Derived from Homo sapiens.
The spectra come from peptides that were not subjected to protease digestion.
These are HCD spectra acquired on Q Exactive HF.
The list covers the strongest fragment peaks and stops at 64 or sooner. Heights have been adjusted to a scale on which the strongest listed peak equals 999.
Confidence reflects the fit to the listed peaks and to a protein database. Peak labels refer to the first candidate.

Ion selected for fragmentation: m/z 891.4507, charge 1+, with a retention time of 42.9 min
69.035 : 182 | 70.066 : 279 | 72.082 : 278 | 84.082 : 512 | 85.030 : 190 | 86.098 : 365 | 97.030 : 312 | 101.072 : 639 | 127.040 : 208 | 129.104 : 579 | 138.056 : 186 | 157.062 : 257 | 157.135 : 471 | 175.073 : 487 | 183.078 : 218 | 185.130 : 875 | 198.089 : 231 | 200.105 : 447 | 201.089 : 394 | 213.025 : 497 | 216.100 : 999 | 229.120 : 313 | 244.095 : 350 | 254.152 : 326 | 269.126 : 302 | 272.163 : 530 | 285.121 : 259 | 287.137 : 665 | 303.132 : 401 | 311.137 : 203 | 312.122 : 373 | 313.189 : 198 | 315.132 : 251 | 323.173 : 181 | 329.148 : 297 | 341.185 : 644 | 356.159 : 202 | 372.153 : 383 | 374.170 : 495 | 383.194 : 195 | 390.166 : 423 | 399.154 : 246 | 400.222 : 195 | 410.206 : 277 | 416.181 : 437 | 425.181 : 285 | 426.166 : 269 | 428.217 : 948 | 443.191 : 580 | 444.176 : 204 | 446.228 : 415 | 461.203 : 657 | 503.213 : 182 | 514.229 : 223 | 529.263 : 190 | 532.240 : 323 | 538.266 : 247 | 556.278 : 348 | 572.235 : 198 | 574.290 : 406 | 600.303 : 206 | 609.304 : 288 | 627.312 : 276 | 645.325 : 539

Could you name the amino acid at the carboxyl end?
Valine, written V.

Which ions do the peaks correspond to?
ion	m/z
b2 +AL	185.130
b3 +S	272.163
b5 +SS	446.228
b6 +Q	574.290
b7 +A	645.325
y2-H2O	229.120
b4-H2O	341.185
b5-H2O	428.217
b6-H2O	556.278
b7-H2O	627.312
a2	157.135
internal SQA-H2O	269.126
internal SSQ-H2O	285.121
internal SQA	287.137
internal SSQ	303.132
internal QAE-H2O	311.137
internal QAE	329.148
internal SSQA	374.170
internal SSSQ	390.166
internal SQAE	416.181
immonium V	72.082
immonium L/I	86.098
immonium Q	101.072

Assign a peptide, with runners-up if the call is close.
ALSSSQAEV
ID confidence: firm, 99%

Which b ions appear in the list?
b2, b3, b5, b6 and b7.

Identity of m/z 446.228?
Identity of m/z 446.228: b5 - the first 5 residues (ALSSS), charge 1+.